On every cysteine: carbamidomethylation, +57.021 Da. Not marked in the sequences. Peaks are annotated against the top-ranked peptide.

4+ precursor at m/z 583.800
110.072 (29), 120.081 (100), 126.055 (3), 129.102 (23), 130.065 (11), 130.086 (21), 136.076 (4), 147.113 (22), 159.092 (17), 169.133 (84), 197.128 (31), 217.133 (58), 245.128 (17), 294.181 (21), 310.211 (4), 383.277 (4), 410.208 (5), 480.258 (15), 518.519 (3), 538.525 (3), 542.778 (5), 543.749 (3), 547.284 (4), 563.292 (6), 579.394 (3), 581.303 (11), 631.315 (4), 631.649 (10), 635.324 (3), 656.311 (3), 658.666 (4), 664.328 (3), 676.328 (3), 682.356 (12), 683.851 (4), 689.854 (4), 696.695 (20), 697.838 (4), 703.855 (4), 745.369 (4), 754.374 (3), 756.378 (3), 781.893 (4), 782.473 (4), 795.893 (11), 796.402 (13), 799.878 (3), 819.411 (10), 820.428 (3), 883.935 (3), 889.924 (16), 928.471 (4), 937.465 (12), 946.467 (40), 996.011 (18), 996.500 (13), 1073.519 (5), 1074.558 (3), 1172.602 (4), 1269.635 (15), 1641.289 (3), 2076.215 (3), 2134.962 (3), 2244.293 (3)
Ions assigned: y1 (147.113); y2 (294.181); y3 (480.258); y4 (581.303); y5 (682.356); y6 (819.411); y6(2+) (410.208); y14(2+) (889.924); y15(2+) (946.467); y15(3+) (631.315); y16(2+) (996.011); y16(3+) (664.328); y17(3+) (696.695); b2 (245.128); y1-H2O (129.102); y1-NH3 (130.086); y4-H2O (563.292); y15-H2O(2+) (937.465); a2 (217.133); internal PV-CO (169.133); internal PV (197.128); internal PVL (310.211); internal LLR (383.277); internal PVLLR (579.394); H immonium (110.072); F immonium (120.081); Y immonium (136.076); W immonium (159.092)
Candidate: FPPVLLRPGEEYDHTTWFK
Chance of being right: 0.99
Could also be: none in contention
Modifications: none | Elemental formula: C112H158N26O29 | Bond coverage: 10 of 18 | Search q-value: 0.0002 | From protein: Galactose mutarotase (GALM, Q96C23) | Position in protein: 320-338 | Organism: Homo sapiens | Observed mass: 2331.171 Da

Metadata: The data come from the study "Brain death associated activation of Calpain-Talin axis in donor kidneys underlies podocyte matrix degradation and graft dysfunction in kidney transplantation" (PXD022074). In terms of species, the sample is from Homo sapiens. Sample details: run type: fraction series; material: kidney cortex biopsy, pooled; fraction: gel slice 16. Proteins were proteolysed with trypsin. For these measurements the instrument was Q Exactive HF.